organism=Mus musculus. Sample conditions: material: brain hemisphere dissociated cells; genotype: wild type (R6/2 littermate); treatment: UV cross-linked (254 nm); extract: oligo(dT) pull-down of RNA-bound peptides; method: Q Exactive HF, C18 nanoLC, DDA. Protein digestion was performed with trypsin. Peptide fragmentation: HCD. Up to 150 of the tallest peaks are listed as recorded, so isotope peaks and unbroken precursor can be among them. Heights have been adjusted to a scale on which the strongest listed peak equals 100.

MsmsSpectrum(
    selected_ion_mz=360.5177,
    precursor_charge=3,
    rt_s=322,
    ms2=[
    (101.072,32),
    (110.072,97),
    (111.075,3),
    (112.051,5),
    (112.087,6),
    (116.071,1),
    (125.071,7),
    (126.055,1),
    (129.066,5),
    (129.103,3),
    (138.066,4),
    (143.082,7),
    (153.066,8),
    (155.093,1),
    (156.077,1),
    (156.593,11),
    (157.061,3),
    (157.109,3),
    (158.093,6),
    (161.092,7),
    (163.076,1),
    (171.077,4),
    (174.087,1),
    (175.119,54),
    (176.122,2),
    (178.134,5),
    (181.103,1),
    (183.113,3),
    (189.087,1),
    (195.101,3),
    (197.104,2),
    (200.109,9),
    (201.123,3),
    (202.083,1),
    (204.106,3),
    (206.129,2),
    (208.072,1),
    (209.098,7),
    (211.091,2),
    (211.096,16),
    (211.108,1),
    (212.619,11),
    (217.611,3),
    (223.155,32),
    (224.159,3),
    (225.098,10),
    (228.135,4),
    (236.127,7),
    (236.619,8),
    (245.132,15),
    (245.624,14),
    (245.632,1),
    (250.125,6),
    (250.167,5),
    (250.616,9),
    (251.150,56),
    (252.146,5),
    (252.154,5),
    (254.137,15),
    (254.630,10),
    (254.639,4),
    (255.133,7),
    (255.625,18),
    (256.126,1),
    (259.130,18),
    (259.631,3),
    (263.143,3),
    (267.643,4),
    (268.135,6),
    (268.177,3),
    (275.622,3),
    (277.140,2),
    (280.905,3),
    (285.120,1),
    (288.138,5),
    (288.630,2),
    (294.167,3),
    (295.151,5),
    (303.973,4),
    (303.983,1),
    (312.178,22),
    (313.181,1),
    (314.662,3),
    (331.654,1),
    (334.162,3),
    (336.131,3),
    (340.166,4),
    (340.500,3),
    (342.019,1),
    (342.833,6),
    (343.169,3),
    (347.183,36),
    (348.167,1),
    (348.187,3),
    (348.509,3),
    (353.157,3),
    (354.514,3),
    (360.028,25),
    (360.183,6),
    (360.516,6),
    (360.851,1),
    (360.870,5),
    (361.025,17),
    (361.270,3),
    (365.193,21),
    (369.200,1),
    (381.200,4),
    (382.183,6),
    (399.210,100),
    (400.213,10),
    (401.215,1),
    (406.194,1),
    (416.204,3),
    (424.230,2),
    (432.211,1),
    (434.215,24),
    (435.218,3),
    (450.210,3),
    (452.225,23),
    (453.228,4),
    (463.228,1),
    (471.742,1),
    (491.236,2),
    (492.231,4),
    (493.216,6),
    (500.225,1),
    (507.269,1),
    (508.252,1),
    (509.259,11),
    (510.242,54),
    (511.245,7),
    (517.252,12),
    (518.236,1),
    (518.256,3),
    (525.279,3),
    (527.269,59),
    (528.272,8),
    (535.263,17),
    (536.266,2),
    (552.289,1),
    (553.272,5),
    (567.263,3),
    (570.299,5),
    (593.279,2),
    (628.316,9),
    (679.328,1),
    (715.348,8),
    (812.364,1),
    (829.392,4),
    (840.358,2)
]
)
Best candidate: HLNSTQSHR
Chance of being right: 0.99
Not ruled out: none close
Calculated monoisotopic mass: 1078.5268 Da | Precursor error: +4.1 ppm
Labelled peaks:
399.210 → y3
110.072 → immonium H
527.269 → y4
251.150 → b2
510.242 → y4-NH3
175.119 → y1
347.183 → b3-H2O
101.072 → immonium Q
223.155 → a2
434.215 → b4-H2O
452.225 → b4
312.178 → y2
365.193 → b3
255.625 → y4-NH3^2+
535.263 → b5-H2O
156.593 → y2^2+
509.259 → y4-H2O
400.213 → y3 isotope
225.098 → internal SH
200.109 → y3^2+
628.316 → y5
528.272 → y4 isotope
715.348 → y6
511.245 → y4-NH3 isotope
161.092 → internal ST-CO
360.516 → precursor^3+
158.093 → y1-NH3
112.087 → immonium R-NH3
268.135 → b5-H2O^2+
382.183 → y3-NH3
252.154 → b2 isotope
553.272 → b5
295.151 → y2-NH3
381.200 → y3-H2O
453.228 → b4 isotope
228.135 → internal LN
171.077 → internal ST-H2O
829.392 → y7
217.611 → b4-H2O^2+
111.075 → immonium H isotope
435.218 → b4-H2O isotope
353.157 → internal QSH
314.662 → y5^2+
157.109 → y1-H2O
348.187 → b3-H2O isotope
294.167 → y2-H2O
525.279 → a5
224.159 → a2 isotope
354.514 → precursor-H2O^3+
536.266 → b5-H2O isotope
424.230 → a4
176.122 → y1 isotope
197.104 → internal SH-CO
277.140 → b5^2+
174.087 → internal NS-CO
256.126 → y4-NH3^2+ isotope
202.083 → internal NS
463.228 → y8-NH3^2+
189.087 → internal ST
313.181 → y2 isotope
406.194 → y7-H2O^2+
360.851 → precursor^3+ isotope
812.364 → y7-NH3
348.167 → b3-NH3
471.742 → y8^2+
401.215 → y3 2nd isotope